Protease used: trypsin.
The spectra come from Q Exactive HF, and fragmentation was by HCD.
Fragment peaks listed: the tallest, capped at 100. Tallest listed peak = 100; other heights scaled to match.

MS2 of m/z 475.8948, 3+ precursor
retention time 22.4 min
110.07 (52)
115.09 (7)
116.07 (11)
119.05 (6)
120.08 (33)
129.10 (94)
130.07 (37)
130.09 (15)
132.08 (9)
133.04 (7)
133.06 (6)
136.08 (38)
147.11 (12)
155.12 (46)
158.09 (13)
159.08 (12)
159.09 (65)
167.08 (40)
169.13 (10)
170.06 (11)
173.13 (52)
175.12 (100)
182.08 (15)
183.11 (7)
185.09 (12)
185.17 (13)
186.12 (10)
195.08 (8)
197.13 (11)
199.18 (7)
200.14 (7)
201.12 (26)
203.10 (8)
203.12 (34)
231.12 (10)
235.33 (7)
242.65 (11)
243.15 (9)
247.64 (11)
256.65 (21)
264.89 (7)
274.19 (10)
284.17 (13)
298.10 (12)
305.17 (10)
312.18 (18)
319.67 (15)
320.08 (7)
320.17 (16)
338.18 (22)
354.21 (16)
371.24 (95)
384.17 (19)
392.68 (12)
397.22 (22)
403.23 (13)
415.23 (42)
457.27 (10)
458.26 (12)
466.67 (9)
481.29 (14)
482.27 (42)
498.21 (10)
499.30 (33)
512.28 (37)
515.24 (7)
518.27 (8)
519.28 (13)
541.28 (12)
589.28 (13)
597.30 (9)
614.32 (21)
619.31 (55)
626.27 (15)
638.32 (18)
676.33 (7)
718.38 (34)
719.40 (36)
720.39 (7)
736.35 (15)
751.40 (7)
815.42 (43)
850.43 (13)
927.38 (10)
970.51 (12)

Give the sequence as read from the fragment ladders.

The precursor at m/z 475.8948, charge 3+, has a neutral mass of 1424.663 Da.

Take water plus a proton (19.018) as the start and read the y series from the C-terminus:
y1 175.12: +156.10 = R
y2 274.19: +99.07 = V
y3 371.24: +97.05 = P
y4 499.30: +128.06 = Q
y5 614.32: +115.02 = D
What remains between the final y ion and the whole peptide (MH+)? 811.35 = a stretch of undetermined residues

b series, reading in from the N-terminus, initial value a proton (1.007):
b2 201.12: +200.11 = a gap that may be L/I + S, or T + V (this step gives no order)
b3 338.18: +137.06 = H
b4 498.21: +160.03 = C(+57.02)
b5 626.27: +128.06 = Q
b7 927.38: +301.11 = a gap that may be D + W (this step gives no order)

The complement of y 614.32 lies 186.09 from b 626.27: W

Combined: [200.11 Da]HC[Carbamidomethyl]QWDQPVR. These steps give only the mass of each gap.

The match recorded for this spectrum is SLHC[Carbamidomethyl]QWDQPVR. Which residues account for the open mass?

Gap 200.11 -> SL (200.116)
The peptide's calculated mass is 1424.662 Da.

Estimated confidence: 99%
What each peak is: y1 (175.12) | y3 (371.24) | imm(W) (159.09) | imm(H) (110.07) | a2 (173.13) | y4-NH3 (482.27) | y4 (499.30) | b2 (201.12) | b3 (338.18) | y5 (614.32) | b3-H2O (320.17) | y3-NH3 (354.21) | b5 (626.27) | y4-H2O (481.29) | y1-NH3 (158.09) | b7 (927.38) | b4 (498.21) | y2 (274.19) | y3(2+) (186.12) | y5-NH3 (597.30) | b2-H2O (183.11) | imm(C(cam)) (133.04)